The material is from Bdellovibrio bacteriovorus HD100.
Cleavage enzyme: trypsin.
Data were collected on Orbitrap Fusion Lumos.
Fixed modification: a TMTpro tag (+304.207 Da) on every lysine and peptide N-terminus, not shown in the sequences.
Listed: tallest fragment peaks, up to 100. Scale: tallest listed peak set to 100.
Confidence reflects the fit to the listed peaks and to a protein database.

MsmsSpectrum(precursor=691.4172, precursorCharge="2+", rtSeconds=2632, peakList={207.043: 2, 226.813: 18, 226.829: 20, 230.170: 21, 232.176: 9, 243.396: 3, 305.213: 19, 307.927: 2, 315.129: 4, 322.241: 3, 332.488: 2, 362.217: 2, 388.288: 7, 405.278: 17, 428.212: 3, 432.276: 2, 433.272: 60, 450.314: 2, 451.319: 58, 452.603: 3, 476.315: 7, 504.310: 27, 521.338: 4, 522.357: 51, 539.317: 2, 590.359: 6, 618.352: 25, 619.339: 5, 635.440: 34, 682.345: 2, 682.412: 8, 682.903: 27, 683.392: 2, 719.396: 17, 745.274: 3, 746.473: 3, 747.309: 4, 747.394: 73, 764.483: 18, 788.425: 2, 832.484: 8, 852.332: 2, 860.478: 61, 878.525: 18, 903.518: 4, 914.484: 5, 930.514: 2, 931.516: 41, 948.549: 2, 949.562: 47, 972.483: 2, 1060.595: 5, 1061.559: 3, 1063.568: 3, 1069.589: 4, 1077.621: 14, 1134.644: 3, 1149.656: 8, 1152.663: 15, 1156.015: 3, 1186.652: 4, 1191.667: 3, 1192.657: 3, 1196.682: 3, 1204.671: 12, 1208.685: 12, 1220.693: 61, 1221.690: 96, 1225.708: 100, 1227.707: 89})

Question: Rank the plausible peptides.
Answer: QANELAK, 99%

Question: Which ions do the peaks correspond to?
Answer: 747.39 b4, 860.48 b5, 433.27 b1, 451.32 y1, 522.36 y2, 949.56 y6, 931.52 b6, 635.44 y3, 682.90 prec-17^2, 504.31 b2, 618.35 b3, 305.21 intact tag, 764.48 y4, 878.53 y5, 405.28 a1, 719.40 a4, 682.41 prec-18^2, 832.48 a5, 476.32 a2, 590.36 a3, 914.48 b6-17, 903.52 a6, 315.13 internal ANE, 746.47 y4-18, 428.21 internal ANEL

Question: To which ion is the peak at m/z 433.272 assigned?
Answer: The peak at m/z 433.272 belongs to b1, i.e. the first residue (Q), charge 1+.